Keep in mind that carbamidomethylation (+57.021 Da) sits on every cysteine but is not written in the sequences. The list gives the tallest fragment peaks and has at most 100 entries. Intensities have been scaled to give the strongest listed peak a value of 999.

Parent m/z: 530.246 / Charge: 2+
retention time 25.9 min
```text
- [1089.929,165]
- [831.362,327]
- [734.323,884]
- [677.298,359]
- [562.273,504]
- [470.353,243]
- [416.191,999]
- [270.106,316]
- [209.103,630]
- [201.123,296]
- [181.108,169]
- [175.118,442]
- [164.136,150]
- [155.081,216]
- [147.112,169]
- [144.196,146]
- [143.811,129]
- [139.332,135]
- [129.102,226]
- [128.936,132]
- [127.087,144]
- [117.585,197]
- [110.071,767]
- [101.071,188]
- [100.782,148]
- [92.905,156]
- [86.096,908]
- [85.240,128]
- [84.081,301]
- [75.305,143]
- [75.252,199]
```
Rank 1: LDPGDGMQAR
Confidence: 0.99
Modified residues: none
Calculated mass: 1058.4815 Da
Backbone bonds with an ion: 5 of 9
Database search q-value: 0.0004
From protein: Glycoside hydrolase, family 57 (NITMOv2_3743, A0A0K2GH10)
Position in protein: 612-621
Taxon: Nitrospira moscoviensis
Identified fragments: 86.096 imm L/I, 101.071 imm Q, 127.087 internal-PG-CO, 155.081 internal-PG, 175.118 y1, 201.123 a2, 270.106 internal-DPG, 416.191 y8²⁺, 562.273 y5, 677.298 y6, 734.323 y7, 831.362 y8

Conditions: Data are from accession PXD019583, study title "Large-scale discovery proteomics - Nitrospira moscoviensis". Material from Nitrospira moscoviensis was analysed. Sample details: run type: fraction series; strain: M-1; genome: NZ_CP011801.1; material: cells; medium: NOB mineral salts medium with nitrite; setting: membrane bioreactor, steady state; extract: soluble protein fraction, high pH reversed-phase fractionated; fraction: high pH fraction 8. The protease used was trypsin. The mass spectrometer used for acquisition was Q Exactive.